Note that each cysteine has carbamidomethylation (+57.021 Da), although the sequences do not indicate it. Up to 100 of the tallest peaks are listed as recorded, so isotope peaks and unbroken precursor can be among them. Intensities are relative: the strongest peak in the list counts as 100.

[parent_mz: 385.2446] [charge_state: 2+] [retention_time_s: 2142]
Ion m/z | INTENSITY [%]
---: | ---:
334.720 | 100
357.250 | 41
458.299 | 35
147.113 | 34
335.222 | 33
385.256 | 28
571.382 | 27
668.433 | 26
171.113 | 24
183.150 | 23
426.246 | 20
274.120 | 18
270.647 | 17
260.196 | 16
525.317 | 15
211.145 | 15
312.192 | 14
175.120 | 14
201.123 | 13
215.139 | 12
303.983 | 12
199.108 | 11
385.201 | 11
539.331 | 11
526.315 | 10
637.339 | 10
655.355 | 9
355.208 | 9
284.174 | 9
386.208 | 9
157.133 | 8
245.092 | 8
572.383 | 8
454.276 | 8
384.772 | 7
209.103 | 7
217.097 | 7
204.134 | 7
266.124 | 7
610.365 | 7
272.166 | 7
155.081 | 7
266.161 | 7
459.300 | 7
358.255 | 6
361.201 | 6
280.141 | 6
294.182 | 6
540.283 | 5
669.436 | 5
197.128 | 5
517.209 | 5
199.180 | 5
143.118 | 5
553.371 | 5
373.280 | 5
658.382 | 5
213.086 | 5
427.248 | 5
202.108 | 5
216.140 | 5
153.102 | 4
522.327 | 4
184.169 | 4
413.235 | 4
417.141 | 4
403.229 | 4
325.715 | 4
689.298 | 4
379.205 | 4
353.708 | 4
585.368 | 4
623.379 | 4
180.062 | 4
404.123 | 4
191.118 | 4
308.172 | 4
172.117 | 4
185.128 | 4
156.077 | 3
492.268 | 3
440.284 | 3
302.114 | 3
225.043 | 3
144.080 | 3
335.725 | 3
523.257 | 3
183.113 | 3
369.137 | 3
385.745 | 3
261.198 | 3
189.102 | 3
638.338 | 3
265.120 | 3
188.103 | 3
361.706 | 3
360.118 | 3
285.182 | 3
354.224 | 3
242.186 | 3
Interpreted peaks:
334.72: y6^2+
357.25: y3
458.30: y4
147.11: y1
335.22: y6^2+ isotope
571.38: y5
668.43: y6
171.11: a2
183.15: internal PI-CO
260.20: y2
211.15: internal PI
312.19: b3
215.14: internal IT
199.11: b2
572.38: y5 isotope
459.30: y4 isotope
358.26: y3 isotope
294.18: b3-H2O
669.44: y6 isotope
197.13: internal IT-H2O
553.37: y5-H2O
216.14: internal IT isotope
522.33: internal PITPL
413.24: b4
325.72: y6-H2O^2+
623.38: b6
172.12: a2 isotope
440.28: y4-H2O
335.73: y6^2+ 2nd isotope
261.20: y2 isotope
242.19: y2-H2O
Likeliest peptide: TPITPLK (prob. 0.99)
Formula: C36H64N8O10; Monoisotopic mass: 768.4745 Da; Mass error: +0.1 ppm; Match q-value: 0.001; From protein: Golgi reassembly stacking protein 2 (GORASP2, A0A3Q1MS08); Position in protein: 251-257; Observed mass: 768.475 Da

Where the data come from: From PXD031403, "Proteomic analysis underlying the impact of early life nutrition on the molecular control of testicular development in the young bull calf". Sample source (organism): Bos taurus. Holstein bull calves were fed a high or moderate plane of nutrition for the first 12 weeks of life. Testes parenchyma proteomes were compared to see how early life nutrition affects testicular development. The sample: material: testes parenchyma. Proteolysis was carried out with trypsin. For these measurements the instrument was Q Exactive and fragmentation was done by HCD.